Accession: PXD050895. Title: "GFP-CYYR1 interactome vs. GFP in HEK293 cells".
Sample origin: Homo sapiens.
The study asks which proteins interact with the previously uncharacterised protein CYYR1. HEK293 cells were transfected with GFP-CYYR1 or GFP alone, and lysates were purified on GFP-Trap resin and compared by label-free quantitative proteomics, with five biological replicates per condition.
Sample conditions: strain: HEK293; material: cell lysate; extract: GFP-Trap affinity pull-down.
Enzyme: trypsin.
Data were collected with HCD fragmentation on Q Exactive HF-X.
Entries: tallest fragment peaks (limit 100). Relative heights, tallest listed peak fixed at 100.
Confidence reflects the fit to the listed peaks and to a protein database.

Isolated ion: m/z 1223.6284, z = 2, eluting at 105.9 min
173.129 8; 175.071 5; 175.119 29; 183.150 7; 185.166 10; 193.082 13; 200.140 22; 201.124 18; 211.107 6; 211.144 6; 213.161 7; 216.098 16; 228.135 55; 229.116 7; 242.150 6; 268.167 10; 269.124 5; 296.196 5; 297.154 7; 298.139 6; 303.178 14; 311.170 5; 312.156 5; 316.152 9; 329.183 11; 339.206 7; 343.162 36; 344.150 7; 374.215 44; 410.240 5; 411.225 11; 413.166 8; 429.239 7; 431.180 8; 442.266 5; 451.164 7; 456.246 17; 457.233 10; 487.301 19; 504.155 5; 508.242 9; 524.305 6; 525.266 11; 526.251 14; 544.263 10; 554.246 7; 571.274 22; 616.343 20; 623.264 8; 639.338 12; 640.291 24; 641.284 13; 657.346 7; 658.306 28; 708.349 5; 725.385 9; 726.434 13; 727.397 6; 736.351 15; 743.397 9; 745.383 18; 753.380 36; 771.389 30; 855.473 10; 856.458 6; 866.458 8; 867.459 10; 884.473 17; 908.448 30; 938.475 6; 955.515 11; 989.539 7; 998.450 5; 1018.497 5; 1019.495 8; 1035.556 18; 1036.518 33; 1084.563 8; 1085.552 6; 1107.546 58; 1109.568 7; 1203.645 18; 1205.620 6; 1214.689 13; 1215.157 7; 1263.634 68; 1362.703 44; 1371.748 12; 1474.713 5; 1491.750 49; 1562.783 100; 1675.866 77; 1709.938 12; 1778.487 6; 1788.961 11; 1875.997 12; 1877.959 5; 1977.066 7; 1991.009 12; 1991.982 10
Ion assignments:
175.119 y1 +R
303.178 y2 +Q
374.215 y3 +A
487.301 y4 +I
616.343 y5 +E
745.383 y6 +E
908.448 y7 +Y
1036.518 y8 +Q
1107.546 y9 +A
1263.634 y10 +R
1362.703 y11 +V
1491.750 y12 +E
1562.783 y13 +A
1675.866 y14 +I
1788.961 y15 +I
1875.997 y16 +S
1991.009 y17 +D
228.135 b2 +NL
343.162 b3 +D
456.246 b4 +L
571.274 b5 +D
658.306 b6 +S
771.389 b7 +I
884.473 b8 +I
955.515 b9 +A
1084.563 b10 +E
1018.497 y8-H2O
211.107 b2-NH3
554.246 b5-NH3
640.291 b6-H2O
641.284 b6-NH3
753.380 b7-H2O
866.458 b8-H2O
200.140 a2
743.397 a7
173.129 int(SI-CO)
201.124 int(SI)
298.139 int(LDS-H2O)
316.152 int(LDS)
431.180 int(DLDS)
457.233 int(LDLD)
Top hit: NLDLDSIIAEVRAQYEEIAQR - 0.99
PTMs: none
Formula: C105H172N30O37
Calculated monoisotopic mass: 2445.2500 Da
Mass error: -3.2 ppm
Explained intensity: 68%
Bond coverage: 19 of 20
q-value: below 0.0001
Order not shown by the fragments: N1-L2